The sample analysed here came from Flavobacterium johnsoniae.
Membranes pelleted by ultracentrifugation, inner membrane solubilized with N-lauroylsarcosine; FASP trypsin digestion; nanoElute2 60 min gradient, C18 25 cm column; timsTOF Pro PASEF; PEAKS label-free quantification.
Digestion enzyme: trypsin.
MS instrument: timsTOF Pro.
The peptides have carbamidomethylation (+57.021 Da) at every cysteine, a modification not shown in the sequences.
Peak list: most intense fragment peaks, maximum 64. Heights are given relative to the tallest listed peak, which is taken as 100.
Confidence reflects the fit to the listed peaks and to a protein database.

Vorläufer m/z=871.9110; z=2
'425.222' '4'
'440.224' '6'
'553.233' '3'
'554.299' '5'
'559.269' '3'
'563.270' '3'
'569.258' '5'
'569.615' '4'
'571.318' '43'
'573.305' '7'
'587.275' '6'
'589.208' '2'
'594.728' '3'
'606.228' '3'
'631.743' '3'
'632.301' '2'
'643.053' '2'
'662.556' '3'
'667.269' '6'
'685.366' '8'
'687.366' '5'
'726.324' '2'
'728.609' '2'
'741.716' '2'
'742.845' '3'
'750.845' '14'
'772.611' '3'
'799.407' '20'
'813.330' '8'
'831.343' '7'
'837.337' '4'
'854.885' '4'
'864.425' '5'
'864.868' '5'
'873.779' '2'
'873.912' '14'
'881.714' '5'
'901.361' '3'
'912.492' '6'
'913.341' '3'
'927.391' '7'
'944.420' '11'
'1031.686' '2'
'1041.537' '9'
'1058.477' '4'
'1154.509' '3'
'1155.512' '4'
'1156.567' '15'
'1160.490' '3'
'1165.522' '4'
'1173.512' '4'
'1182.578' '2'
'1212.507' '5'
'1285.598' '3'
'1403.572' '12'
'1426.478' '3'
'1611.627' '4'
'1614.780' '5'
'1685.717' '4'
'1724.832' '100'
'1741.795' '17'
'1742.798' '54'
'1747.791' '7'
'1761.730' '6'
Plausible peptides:
- EITNEDEINNPNNVK - 0.99
PTMs: none
Formula: C71H115N21O30
Calculated monoisotopic mass: 1741.8119 Da
Intensity explained: 34%
Taxon: Flavobacterium johnsoniae
Measured neutral mass: 1741.807 Da
Order taken from the database: E1-I2, T3-N4, P11-K15
Assigned peaks: y5 (571.318), y6 +N (685.366), y7 +N (799.407), y8 +I (912.492), y9 +E (1041.537), y10 +D (1156.567), y11 +E (1285.598), y13++ +TN (750.845), b5 (587.275), b7 +DE (831.343), b8 +I (944.420), b9 +N (1058.477), y5-NH3 (554.299), b5-H2O (569.258), b7-H2O (813.330), b8-NH3 (927.391), b10-H2O (1154.509), b10-H2O isotope (1155.512)